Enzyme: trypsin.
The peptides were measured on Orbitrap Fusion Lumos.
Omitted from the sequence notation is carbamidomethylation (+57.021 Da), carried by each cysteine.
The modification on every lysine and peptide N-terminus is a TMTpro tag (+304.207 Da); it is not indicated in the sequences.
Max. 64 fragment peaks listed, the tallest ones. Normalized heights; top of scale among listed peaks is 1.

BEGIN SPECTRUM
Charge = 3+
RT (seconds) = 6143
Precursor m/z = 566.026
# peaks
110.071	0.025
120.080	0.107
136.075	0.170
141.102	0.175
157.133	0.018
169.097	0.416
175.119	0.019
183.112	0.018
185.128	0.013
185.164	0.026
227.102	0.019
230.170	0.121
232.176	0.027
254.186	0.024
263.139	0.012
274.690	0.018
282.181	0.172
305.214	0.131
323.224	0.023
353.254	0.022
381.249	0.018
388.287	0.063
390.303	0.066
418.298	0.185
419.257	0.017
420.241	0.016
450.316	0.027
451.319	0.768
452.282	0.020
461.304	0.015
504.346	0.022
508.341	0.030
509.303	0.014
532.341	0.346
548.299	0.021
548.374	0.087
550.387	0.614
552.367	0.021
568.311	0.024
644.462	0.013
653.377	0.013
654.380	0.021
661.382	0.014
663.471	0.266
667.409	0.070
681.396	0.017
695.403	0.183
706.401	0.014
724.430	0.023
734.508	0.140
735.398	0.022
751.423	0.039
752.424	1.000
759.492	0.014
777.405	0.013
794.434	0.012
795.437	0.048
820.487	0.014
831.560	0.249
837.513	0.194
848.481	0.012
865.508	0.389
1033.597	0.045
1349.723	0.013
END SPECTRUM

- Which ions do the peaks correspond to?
  y1 (451.32) | y2 (550.39) | y3 (663.47) | y4 (734.51) | y5 (831.56) | b1 (418.30) | b2 (532.34) | b3 (695.40) | b4 (752.42) | b5 (865.51) | b7 (1033.60) | b4-NH3 (735.40) | b5-NH3 (848.48) | a1 (390.30) | a2 (504.35) | a3 (667.41) | a4 (724.43) | a5 (837.51) | internal PA-CO (141.10) | internal AI-CO (157.13) | internal PA (169.10) | internal AI (185.13) | internal IPA (282.18) | internal PAIV (381.25) | Y immonium (136.08) | cleaved tag (305.21)

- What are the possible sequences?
  LNYGIPAIVK (near certain)

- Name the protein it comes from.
  Junction plakoglobin (Jup, Q02257), residues 478 to 487.

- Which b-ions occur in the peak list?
  b1, b2, b3, b4, b5 and b7.